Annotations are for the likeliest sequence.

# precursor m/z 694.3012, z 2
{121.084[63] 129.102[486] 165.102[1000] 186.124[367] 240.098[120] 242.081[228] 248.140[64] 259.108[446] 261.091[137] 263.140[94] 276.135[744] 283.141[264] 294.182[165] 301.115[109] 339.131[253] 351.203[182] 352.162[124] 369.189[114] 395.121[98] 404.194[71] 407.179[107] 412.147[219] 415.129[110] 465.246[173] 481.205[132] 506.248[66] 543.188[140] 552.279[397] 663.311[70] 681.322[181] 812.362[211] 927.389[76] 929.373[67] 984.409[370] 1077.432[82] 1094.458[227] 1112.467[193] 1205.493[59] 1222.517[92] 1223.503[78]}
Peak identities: y2 +KF (294.182), y3 +G (351.203), y4 +N (465.246), y5 +S (552.279), y6 +E (681.322), y7 +M (812.362), y8 +D (927.389), y9 +G (984.409), y10 +Q (1112.467), b2 +FQ (276.135), b3 +Q (404.194), b11 (1222.517), y6-H2O (663.311), y10-H2O (1094.458), y11-NH3 (1223.503), b2-NH3 (259.108), b11-NH3 (1205.493), a2 (248.140), internal GK (186.124), internal ME (261.091), internal QGD (301.115)
Best match: FQQGDMESNGKF, probability 99%
Molecular formula: C59H86N16O21S; Calculated monoisotopic mass: 1386.5874 Da; Error: +0.3 ppm; Neutral mass: 1386.588 Da; Residues whose order the peaks leave open: F1-Q2

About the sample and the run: Organism(s): Caenorhabditis elegans. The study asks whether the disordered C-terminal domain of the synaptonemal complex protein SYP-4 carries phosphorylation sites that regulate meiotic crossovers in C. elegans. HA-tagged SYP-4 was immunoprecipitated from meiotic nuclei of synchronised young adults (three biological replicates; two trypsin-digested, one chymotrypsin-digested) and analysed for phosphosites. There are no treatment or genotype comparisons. Recorded for this sample: strain: syp-4::ha(ie29); gfp::cosa-1(meIs8); genotype: HA-tagged SYP-4, GFP-tagged COSA-1; material: meiotic nuclei from germline; time: young adult (48 hours after L1); medium: peptone-enriched nematode growth medium with E. coli OP50; treatment: bait: anti-HA antibody (SYP-4::HA); extract: anti-HA immunoprecipitation, in-gel digestion. Proteolysis: chymotrypsin.